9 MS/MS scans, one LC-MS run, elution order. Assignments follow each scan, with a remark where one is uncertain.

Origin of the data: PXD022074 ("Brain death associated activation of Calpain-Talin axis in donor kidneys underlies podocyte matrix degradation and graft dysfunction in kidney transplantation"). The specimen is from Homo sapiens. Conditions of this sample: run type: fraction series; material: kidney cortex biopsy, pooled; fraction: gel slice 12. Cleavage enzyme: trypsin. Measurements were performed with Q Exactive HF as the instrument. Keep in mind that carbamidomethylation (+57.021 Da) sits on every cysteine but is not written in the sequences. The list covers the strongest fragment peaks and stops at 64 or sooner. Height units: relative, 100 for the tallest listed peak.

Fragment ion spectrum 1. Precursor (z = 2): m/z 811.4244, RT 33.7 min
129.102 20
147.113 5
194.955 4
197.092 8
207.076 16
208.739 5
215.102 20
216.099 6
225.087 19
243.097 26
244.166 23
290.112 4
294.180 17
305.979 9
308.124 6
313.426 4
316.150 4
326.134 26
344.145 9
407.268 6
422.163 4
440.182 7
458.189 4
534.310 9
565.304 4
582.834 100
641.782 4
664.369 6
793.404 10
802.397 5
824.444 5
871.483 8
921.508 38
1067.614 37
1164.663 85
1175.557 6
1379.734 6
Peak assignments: 147.113 is y(1)+ +K | 244.166 is y(2)+ +P | 871.483 is y(7)+ | 1067.614 is y(9)+ +PV | 534.310 is y(9)++ | 1164.663 is y(10)+ +P | 582.834 is y(10)++ | 243.097 is b(2)+ +[Acetyl]-EA | 344.145 is b(3)+ +T | 458.189 is b(4)+ +N | 129.102 is y(1)-H2O+ | 225.087 is b(2)-H2O+ | 326.134 is b(3)-H2O+ | 440.182 is b(4)-H2O+ | 215.102 is a(2)+ | 316.150 is a(3)+ | 216.099 is TN internal | 294.180 is PPV internal | 407.268 is PPVI internal | 664.369 is PPVIQE internal
Top candidate: [Acetyl]-EATNPPVIQEEKPK, favoured, 70%

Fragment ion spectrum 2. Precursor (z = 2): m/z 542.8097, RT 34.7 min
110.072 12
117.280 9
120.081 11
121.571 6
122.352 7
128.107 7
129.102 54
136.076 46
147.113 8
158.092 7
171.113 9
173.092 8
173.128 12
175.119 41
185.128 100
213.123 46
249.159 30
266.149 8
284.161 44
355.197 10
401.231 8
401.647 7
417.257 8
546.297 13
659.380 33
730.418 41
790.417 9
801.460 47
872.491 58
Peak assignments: 175.119 is y(1)+ +R | 417.257 is y(3)+ +NK | 546.297 is y(4)+ +E | 659.380 is y(5)+ +L | 730.418 is y(6)+ +A | 801.460 is y(7)+ +A | 401.231 is y(7)++ | 872.491 is y(8)+ +A | 213.123 is b(2)+ +[Acetyl]-GL | 284.161 is b(3)+ +A | 355.197 is b(4)+ +A | 158.092 is y(1)-NH3+ | 266.149 is b(3)-H2O+ | 185.128 is a(2)+
Top candidate: [Acetyl]-GLAAALENKR, favoured, 80%

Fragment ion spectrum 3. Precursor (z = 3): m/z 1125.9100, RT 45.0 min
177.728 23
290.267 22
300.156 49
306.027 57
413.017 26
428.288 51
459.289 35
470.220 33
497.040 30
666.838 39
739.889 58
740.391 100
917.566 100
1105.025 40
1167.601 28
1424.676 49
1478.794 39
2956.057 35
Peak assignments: 428.288 is y(4)+ | 917.566 is y(8)+ | 459.289 is y(8)++ | 1478.794 is y(13)+ | 739.889 is y(13)++ | 300.156 is b(3)+ +IGE | 1167.601 is b(11)+ | 740.391 is y(13)++ isotope
Top candidate: IGELN[Deamidated]PEDKVAPTVETSDPYADDPVRHPALK as its M+1 isotope, uncertain, 40% or IGELNPEDKVAPTVETSDPYADDPVRHPALK as its M+2 isotope, outside chance, 20%

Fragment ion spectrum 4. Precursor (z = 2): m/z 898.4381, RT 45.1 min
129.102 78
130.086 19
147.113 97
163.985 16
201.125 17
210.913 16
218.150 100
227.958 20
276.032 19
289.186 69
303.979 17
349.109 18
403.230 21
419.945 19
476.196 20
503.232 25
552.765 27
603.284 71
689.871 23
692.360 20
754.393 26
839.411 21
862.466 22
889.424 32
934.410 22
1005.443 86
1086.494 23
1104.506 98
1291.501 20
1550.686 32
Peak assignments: 147.113 is y(1)+ +K | 218.150 is y(2)+ +A | 289.186 is y(3)+ +A | 403.230 is y(4)+ +N | 692.360 is y(7)+ +TST | 862.466 is y(9)+ +AV | 689.871 is y(13)++ | 754.393 is y(14)++ +E | 934.410 is b(7)+ | 1005.443 is b(8)+ +A | 503.232 is b(8)++ | 1104.506 is b(9)+ +V | 552.765 is b(9)++ | 603.284 is b(10)++ +T | 129.102 is y(1)-H2O+ | 130.086 is y(1)-NH3+ | 201.125 is y(2)-NH3+ | 1086.494 is b(9)-H2O+ | 889.424 is parent-H2O++
Top candidate: [Delta:H(2)C(2)]-M[Oxidation]DENRFVAVTSTNAAK, probable, 90%

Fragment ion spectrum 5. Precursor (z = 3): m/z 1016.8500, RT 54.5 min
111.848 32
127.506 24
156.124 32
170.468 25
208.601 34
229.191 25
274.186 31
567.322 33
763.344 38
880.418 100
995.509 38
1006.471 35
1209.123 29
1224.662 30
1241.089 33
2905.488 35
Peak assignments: 274.186 is y(2)+ +VR | 763.344 is y(6)+ | 1006.471 is y(8)+ +KD | 1241.089 is y(21)++ | 567.322 is b(6)+ | 1224.662 is b(12)+ | 995.509 is b(10)-NH3+
Top candidate: AVGPEITKTDLVPAFQNLM[Oxidation]KDCEAEVR as its M+1 isotope, uncertain, 55%

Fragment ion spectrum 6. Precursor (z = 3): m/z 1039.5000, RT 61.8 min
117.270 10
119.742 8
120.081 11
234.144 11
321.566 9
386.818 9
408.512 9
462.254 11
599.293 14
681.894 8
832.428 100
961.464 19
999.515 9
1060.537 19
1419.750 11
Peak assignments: 234.144 is y(2)+ +SK | 462.254 is y(4)+ +VE | 832.428 is y(7)+ +PCI | 961.464 is y(8)+ +E | 1060.537 is y(9)+ +V | 120.081 is imm(F)
Top candidate: SSPSLTILAGGKCDDSVGYFVEPCIVESK as its M+1 isotope, uncertain, 60%

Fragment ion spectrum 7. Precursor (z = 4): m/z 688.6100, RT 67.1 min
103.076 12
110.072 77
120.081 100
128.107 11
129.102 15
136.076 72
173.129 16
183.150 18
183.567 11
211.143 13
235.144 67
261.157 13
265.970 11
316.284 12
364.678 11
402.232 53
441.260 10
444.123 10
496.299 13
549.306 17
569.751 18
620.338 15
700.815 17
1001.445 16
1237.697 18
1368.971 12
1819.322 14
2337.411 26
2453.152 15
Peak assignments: 402.232 is y(4)+ | 549.306 is y(5)+ +F | 620.338 is y(6)+ +A | 1237.697 is y(11)+ | 700.815 is b(12)++ | 129.102 is y(1)-H2O+ | 235.144 is a(2)+ | 183.150 is IP-CO internal | 211.143 is IP internal | 261.157 is LF internal | 110.072 is imm(H) | 120.081 is imm(F) | 136.076 is imm(Y)
Top candidate: YVSMPREEAAEHIPLLFFAFPSAK as its M+1 isotope, uncertain, 60%

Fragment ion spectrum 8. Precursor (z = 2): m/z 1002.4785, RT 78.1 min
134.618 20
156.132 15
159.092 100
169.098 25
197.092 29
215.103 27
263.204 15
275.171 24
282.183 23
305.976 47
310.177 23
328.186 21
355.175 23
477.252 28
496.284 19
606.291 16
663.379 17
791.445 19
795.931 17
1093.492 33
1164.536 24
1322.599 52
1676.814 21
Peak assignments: 275.171 is y(2)+ +QK | 477.252 is y(4)+ +AM | 606.291 is y(5)+ +E | 1093.492 is y(10)+ | 1164.536 is y(11)+ +A | 1322.599 is y(13)+ +SA | 215.103 is b(2)+ +[Delta:H(2)C(2)]-TS | 328.186 is b(3)+ +L | 496.284 is b(5)+ +PA | 197.092 is b(2)-H2O+ | 310.177 is b(3)-H2O+ | 169.098 is PA internal | 282.183 is LPA internal | 355.175 is PAW internal | 159.092 is imm(W)
Top candidate: [Delta:H(2)C(2)]-TSLPAWSAAMDAGLEAMQK, probable, 85%

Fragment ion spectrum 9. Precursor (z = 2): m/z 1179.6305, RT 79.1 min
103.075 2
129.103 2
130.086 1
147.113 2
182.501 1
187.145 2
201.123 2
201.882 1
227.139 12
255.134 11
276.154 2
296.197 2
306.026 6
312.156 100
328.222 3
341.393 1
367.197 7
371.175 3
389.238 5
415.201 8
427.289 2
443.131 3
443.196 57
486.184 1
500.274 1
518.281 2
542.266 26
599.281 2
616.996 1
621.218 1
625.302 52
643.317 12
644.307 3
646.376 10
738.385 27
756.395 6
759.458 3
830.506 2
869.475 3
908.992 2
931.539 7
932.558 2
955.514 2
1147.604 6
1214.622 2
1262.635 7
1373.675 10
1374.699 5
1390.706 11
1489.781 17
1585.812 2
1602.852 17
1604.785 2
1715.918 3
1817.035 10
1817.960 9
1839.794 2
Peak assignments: 147.113 is y(1)+ +K | 276.154 is y(2)+ +E | 389.238 is y(3)+ +L | 518.281 is y(4)+ +E | 646.376 is y(5)+ +K | 759.458 is y(6)+ +L | 830.506 is y(7)+ +A | 931.539 is y(8)+ +T | 1147.604 is y(10)+ +TD | 1262.635 is y(11)+ +D | 1390.706 is y(12)+ +Q | 1489.781 is y(13)+ +V | 1602.852 is y(14)+ +L | 1715.918 is y(15)+ +I | 908.992 is y(16)++ +T | 255.134 is b(2)+ +[Delta:H(2)C(2)]-DL | 312.156 is b(3)+ +G | 443.196 is b(4)+ +M | 542.266 is b(5)+ +V | 643.317 is b(6)+ +T | 756.395 is b(7)+ +I | 869.475 is b(8)+ +L | 129.103 is y(1)-H2O+ | 130.086 is y(1)-NH3+ | 500.274 is y(4)-H2O+ | 1373.675 is y(12)-NH3+ | 1585.812 is y(14)-NH3+ | 625.302 is b(6)-H2O+ | 738.385 is b(7)-H2O+ | 227.139 is a(2)+ | 415.201 is a(4)+ | 201.123 is VT internal | 328.222 is TIL internal | 427.289 is VTIL internal
Top candidate: [Delta:H(2)C(2)]-DLGMVTILVQDTDTALKELEK, probable, 90%